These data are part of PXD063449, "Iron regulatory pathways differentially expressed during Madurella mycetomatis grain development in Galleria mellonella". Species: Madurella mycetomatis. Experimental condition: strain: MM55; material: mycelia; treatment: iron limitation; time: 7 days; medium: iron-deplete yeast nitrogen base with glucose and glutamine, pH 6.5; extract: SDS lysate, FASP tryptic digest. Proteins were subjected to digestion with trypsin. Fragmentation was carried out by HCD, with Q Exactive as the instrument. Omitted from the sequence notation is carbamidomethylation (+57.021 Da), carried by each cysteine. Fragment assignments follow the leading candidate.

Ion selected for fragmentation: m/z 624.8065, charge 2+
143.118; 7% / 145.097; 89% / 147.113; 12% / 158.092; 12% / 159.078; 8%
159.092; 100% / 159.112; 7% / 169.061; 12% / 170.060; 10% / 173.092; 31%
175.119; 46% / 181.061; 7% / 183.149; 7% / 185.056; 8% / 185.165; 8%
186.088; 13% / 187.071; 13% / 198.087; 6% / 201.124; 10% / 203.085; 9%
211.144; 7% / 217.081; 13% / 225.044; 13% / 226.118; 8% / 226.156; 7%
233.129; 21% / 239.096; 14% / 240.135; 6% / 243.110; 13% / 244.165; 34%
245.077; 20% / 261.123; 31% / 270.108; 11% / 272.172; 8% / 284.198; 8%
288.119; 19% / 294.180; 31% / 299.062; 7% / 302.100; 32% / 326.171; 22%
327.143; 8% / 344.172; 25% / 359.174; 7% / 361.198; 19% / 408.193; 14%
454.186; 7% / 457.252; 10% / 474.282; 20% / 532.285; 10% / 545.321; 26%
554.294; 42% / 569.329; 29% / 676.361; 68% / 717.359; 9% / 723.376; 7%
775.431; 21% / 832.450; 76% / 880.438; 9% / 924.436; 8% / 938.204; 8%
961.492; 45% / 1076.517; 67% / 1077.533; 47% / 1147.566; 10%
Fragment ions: y_1 +R = 175.119, y_2 +W = 361.198, y_3 +L = 474.282, y_4 +A = 545.321, y_5 +M = 676.361, y_6 +V = 775.431, y_7 +G = 832.450, y_8 +E = 961.492, y_9 +D = 1076.517, y_10 +A = 1147.566, b_2 +TA = 173.092, b_3 +D = 288.119, y_1-NH3 = 158.092, y_2-NH3 = 344.172, y_3-NH3 = 457.252, b_3-H2O = 270.108, a_2 = 145.097, AD-CO internal = 159.078, AD internal = 187.071, MA internal = 203.085, DE-CO internal = 217.081, DE internal = 245.077, DEG internal = 302.100, GVMA internal = 359.174, imm. W = 159.092
Shortlist:
1. TADEGVMALWR (0.99)
PTMs: none
Elemental formula: C54H85N15O17S
Intensity explained: 60%
Cleavages seen: 10 of 10
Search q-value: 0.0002
From protein: ADP/ATP translocase (MMYC01_202288, A0A175W8L2)
Species: Madurella mycetomatis
Measured neutral mass: 1247.598 Da
Peptide ends: one end was not made by the enzyme